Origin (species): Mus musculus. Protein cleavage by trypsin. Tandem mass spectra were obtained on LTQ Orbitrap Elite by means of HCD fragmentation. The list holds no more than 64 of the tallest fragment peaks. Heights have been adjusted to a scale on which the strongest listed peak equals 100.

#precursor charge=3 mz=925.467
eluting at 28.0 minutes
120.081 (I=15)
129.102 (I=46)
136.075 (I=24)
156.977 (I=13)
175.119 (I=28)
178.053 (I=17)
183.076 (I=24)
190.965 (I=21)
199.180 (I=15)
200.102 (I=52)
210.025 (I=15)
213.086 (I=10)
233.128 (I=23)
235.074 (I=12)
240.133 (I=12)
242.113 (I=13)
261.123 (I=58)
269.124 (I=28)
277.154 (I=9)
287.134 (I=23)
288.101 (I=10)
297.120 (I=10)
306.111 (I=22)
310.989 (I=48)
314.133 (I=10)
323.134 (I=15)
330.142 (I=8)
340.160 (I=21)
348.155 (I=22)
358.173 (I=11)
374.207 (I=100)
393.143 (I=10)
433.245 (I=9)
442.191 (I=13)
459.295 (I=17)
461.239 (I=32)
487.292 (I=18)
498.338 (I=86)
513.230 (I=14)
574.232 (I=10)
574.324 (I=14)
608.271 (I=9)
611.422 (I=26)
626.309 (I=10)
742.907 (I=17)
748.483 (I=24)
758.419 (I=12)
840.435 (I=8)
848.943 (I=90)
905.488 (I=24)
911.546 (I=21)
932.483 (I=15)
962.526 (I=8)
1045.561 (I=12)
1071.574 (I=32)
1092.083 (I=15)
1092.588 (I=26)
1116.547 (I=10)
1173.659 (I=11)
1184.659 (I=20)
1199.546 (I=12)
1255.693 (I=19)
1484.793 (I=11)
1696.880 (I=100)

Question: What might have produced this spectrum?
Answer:
1) AQSAM(+15.99)SPYLIPDTQALC(+57.02)YHLPLIR | 99%

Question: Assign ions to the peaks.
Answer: y1+ at 175.12; y4+ at 498.34; y5+ at 611.42; y6+ at 748.48; y7+ at 911.55; y8+ at 1071.57; y9+ at 1184.66; y10+ at 1255.69; y12+ at 1484.79; y12++ at 742.91; y14+ at 1696.88; y14++ at 848.94; y15++ at 905.49; y18++ at 1092.08; b2+ at 200.10; b3+ at 287.13; b4+ at 358.17; y14-NH3++ at 840.44; b2-NH3+ at 183.08; b3-H2O+ at 269.12; b4-H2O+ at 340.16; b6-H2O+ at 574.23; internal-PD at 213.09; internal-PY-CO at 233.13; internal-M(+15.99)S at 235.07; internal-PY at 261.12; internal-YL at 277.15; internal-SAM(+15.99)-H2O at 288.10; internal-SAM(+15.99) at 306.11; internal-PDT at 314.13; internal-SPY-H2O at 330.14; internal-SPY at 348.16; internal-PYL at 374.21; internal-SAM(+15.99)S at 393.14; internal-PDTQ at 442.19; internal-SPYL at 461.24; internal-PYLI at 487.29; internal-PDTQA at 513.23; internal-PDTQAL at 626.31; imm. Y at 136.08; y18++ isotope at 1092.59